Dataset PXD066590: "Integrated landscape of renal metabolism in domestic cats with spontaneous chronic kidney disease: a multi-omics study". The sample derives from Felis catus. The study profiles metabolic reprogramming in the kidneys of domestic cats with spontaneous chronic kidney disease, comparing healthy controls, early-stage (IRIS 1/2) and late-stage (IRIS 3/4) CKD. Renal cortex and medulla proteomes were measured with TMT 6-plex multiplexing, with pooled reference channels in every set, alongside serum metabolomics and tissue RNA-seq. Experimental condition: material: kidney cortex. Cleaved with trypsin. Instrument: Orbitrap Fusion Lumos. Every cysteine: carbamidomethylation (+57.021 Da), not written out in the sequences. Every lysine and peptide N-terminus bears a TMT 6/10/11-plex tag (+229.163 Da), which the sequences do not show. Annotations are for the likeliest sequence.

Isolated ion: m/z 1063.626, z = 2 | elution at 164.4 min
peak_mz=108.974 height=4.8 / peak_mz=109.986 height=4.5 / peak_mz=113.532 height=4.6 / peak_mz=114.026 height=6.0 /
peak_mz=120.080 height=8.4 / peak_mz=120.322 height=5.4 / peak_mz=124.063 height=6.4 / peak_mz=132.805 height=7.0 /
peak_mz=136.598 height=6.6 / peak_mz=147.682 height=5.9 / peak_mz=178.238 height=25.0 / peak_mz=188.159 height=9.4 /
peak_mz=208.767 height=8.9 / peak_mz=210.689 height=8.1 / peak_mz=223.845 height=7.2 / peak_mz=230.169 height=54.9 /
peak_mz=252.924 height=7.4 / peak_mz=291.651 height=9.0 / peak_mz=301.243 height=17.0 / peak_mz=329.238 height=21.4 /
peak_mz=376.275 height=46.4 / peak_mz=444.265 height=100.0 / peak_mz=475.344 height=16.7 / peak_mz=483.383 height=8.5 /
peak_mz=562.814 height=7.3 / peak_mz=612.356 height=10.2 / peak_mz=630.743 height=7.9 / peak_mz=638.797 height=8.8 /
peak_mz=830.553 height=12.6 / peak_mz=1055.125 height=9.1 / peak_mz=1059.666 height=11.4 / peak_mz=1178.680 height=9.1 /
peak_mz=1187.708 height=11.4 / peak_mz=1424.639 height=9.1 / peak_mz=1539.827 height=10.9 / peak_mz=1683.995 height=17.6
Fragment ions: y1 (376.28); y2 (475.34); y5 (830.55); b1 (329.24); b2 (444.27); b4 (612.36); a1 (301.24); whole tag (230.17)
Peptide matches:
1. VDPAQTVQEVLELVK (90%)
PTMs: only the fixed ones | Elemental formula: C90[13C]8H166N20[15N]2O29 | Calculated monoisotopic mass: 2125.2400 Da | Matched intensity: 53% | Protein match: Peptidase M20 dimerisation domain-containing protein (PM20D1, A0ABI7XTH0) | Protein's organism: Felis catus | Precursor neutral mass: 2125.237 Da | Order taken from the database: P3-A4, Q5-V10, L11-L13